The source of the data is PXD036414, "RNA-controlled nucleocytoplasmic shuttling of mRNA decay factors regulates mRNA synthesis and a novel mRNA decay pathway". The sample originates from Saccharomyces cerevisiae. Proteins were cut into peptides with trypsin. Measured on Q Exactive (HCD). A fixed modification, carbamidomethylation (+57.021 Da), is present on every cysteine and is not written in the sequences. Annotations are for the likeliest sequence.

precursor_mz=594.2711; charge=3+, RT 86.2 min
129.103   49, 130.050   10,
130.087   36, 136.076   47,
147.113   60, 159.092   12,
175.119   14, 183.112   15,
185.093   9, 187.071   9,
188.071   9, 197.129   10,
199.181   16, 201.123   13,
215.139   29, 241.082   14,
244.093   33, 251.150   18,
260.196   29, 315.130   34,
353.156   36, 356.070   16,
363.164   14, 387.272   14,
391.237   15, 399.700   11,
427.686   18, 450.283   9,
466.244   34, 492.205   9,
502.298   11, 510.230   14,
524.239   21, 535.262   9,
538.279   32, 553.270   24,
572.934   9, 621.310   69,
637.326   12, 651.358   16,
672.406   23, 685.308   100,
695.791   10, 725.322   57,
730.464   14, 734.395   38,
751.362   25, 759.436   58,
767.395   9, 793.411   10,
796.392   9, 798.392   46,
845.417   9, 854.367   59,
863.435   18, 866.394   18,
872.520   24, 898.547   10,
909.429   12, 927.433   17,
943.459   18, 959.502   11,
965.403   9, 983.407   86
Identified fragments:
147.113 → y_1
260.196 → y_2
391.237 → y_3
538.279 → y_4
685.308 → y_5
798.392 → y_6
399.700 → y_6++
927.433 → y_7
353.156 → b_3
466.244 → b_4
553.270 → b_5
725.322 → b_7
363.164 → b_7++
854.367 → b_8
427.686 → b_8++
983.407 → b_9
492.205 → b_9++
695.791 → b_12++
129.103 → y_1-H2O
130.087 → y_1-NH3
621.310 → y_5-CH4SO
734.395 → y_6-CH4SO
863.435 → y_7-CH4SO
909.429 → y_7-H2O
535.262 → b_5-H2O
965.403 → b_9-H2O
572.934 → parent-CH4SO+++
183.112 → internal LS-H2O
201.123 → internal LS
251.150 → internal HL
Suggested sequence: SQHLSGDEEIM(+15.99)M(+15.99)MLK (confidence 95%); else SQHLSGDEEIM(+15.99)MM(+15.99)LK (confidence 5%)
The site of the modification is ambiguous.
Mods: oxidation on M11 and oxidation on M12 | Chemical formula: C72H121N19O27S3 | Theoretical neutral mass: 1779.7841 Da | Error: +4.1 ppm | Share of listed intensity explained: 61% | Cleavages seen: 11 of 14 | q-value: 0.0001 | Protein match: m7GpppN-mRNA hydrolase (DCP2, P53550) | Species: Saccharomyces cerevisiae